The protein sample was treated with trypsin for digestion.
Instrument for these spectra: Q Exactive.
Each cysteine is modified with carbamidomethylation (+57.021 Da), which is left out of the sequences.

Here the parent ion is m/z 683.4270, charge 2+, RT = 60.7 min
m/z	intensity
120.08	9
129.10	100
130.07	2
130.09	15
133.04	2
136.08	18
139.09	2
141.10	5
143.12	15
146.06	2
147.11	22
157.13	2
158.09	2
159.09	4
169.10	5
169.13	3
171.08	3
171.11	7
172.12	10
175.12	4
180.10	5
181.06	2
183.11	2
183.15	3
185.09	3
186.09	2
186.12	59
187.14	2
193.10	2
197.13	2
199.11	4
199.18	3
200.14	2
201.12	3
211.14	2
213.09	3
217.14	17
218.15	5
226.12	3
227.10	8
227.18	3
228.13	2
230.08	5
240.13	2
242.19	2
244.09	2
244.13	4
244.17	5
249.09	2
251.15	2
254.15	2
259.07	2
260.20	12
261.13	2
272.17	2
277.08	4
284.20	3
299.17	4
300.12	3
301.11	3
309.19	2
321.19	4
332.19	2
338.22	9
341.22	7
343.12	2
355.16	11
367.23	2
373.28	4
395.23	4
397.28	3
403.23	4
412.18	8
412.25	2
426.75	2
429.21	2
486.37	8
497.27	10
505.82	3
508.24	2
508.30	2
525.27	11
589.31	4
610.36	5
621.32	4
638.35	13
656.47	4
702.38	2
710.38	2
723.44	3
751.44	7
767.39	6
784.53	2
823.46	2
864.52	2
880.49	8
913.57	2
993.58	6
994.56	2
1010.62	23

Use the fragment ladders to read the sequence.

The precursor m/z of 683.4270 at charge 2+ translates to a neutral mass of 1364.839 Da.

Starting from water plus a proton (19.018), the y series reads from the C-terminus:
y1 147.11: +128.09 = K
y2 260.20: +113.09 = L/I
y3 373.28: +113.08 = L/I
y4 486.37: +113.09 = L/I
y6 656.47: +170.10 = a gap, perhaps A + V, or G + L/I
y7 784.53: +128.06 = Q
y8 913.57: +129.04 = E
y9 1010.62: +97.05 = P
MH+ minus the last y ion: 355.23 = residues left unassigned

b ladder (N-terminus first), start = proton (1.007):
b2 171.11: +170.10 = a gap, perhaps A + V, or G + L/I
b3 228.13: +57.02 = G
b? 710.38: +482.25 = residues left unassigned
b? 880.49: +170.11 = a gap, perhaps A + V, or G + L/I
b? 993.58: +113.09 = L/I
Between the last b ion and the whole peptide (MH+ - H2O): 354.26 = residues left unassigned

Given the precursor mass, the b ion at 228.13 and the y ion at 1010.62 break bonds that are 128.10 apart: K

So far the sequence reads <gap 170.10>GKPEQ<gap 170.11>LLLK, with masses in place of the unread parts. L stands for leucine or isoleucine, which have the same mass.

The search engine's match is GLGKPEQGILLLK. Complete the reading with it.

- GL: calculated 170.106, observed 170.10
- GI: calculated 170.106, observed 170.11
The peptide's calculated mass is 1364.839 Da.

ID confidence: very strong
Assignments: y(1) at 147.11, y(2) at 260.20, y(3) at 373.28, y(4) at 486.37, y(6) at 656.47, y(7) at 784.53, y(8) at 913.57, y(9) at 1010.62, y(9)^2 at 505.82, b(2) at 171.11, b(3) at 228.13, b(7) at 710.38, b(9) at 880.49, b(10) at 993.58, y(1)-H2O at 129.10, y(1)-NH3 at 130.09, y(2)-H2O at 242.19, b(4)-H2O at 338.22, a(2) at 143.12, a(3) at 200.14, int(GIL) at 284.20, int(QGI) at 299.17, int(PEQ) at 355.16, int(GILL) at 397.28, int(PEQG) at 412.18, int(QGIL) at 412.25, int(PEQGI) at 525.27, int(PEQGIL) at 638.35